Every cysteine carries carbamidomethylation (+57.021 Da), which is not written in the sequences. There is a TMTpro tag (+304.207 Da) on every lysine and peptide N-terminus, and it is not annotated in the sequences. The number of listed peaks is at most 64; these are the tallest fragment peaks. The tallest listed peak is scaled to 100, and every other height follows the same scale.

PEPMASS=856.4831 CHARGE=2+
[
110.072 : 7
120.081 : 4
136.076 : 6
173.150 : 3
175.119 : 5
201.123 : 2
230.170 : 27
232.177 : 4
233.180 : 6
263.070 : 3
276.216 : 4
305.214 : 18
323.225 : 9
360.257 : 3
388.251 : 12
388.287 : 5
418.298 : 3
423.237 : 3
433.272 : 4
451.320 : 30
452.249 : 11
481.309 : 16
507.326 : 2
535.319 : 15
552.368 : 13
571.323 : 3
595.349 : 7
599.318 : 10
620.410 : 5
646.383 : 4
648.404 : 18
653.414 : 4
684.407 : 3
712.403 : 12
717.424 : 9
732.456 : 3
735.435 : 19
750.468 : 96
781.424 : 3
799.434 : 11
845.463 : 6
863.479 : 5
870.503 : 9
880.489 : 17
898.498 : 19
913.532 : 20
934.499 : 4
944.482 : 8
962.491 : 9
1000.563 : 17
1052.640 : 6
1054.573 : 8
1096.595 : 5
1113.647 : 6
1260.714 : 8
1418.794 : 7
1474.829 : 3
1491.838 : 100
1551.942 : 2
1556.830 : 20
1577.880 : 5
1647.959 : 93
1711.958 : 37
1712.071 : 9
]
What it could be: {"M(+15.99)FLSYPTTK": "very high, 99%"}
Modified residues: oxidation on M1
Monoisotopic mass: 1710.9512 Da
Bonds covered: 8 of 8
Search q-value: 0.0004
Protein match: Hemoglobin subunit alpha-A-like (LOC103065867, A0A9F2MWP2)
Organism: Python bivittatus
Stretches of unproven order: none
Annotated peaks:
mz,ion
750.47,y4
1711.96,p
451.32,y1
913.53,y5
735.44,b4-CH4SO
898.50,b5-CH4SO
305.21,tag ion
648.40,b3-CH4SO
1000.56,y6
535.32,b2-CH4SO
552.37,y2
712.40,b3
799.43,b4
452.25,b1
599.32,b2
962.49,b5
944.48,b5-H2O
1260.71,y8
1113.65,y7
136.08,imm(Y)
1096.60,b7-CH4SO
934.50,a5
120.08,imm(F)
653.41,y3
732.46,y4-H2O
781.42,b4-H2O
684.41,a3
571.32,a2

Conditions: This one is from Python bivittatus. The sample: material: heart ventricle tissue; mixed: pooled feeding timepoints (TMT multiplex). enzyme=trypsin. MS used: Q Exactive HF-X. Where isotope peaks gave a fragment's charge, it was converted to its singly charged m/z.